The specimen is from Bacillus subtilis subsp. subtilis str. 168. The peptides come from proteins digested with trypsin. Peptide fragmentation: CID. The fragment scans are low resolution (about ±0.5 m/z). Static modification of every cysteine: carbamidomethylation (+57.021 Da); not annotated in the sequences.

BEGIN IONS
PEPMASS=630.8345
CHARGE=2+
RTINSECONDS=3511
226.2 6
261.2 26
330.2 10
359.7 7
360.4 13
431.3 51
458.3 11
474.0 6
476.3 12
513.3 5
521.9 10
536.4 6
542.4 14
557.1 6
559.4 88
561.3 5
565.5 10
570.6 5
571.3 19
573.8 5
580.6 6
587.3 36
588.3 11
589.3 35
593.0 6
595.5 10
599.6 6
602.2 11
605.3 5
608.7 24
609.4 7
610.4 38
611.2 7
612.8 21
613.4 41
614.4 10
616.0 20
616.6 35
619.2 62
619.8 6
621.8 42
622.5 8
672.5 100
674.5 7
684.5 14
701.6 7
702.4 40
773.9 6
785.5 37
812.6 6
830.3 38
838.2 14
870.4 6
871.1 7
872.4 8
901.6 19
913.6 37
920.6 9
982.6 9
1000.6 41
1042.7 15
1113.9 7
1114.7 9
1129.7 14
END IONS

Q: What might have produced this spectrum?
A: MSEQLIQAVNK
Confidence in the match: 99%
Other possibilities: none close

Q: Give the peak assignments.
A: y_2 261.2, b_3-H2O 330.2, y_3 360.4, y_4 431.3, b_4-H2O 458.3, b_4 476.3, y_9 2+ 521.9, y_5-NH3 542.4, y_5 559.4, a_5 561.3, y_10 2+ 565.5, b_5-H2O 571.3, b_5 589.3, p-H2O 2+ 621.8, y_6 672.5, a_6 674.5, b_6-H2O 684.5, b_6 702.4, y_7 785.5, b_7-H2O 812.6, b_8 901.6, y_8 913.6, b_9-H2O 982.6, b_9 1000.6, y_9 1042.7, b_10 1114.7, y_10 1129.7

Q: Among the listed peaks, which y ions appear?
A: y2, y3, y4, y5, y6, y7, y8, y9 and y10.

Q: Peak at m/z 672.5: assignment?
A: Assignment for m/z 672.5: y_6, i.e. the last 6 residues (IQAVNK), charge 1+.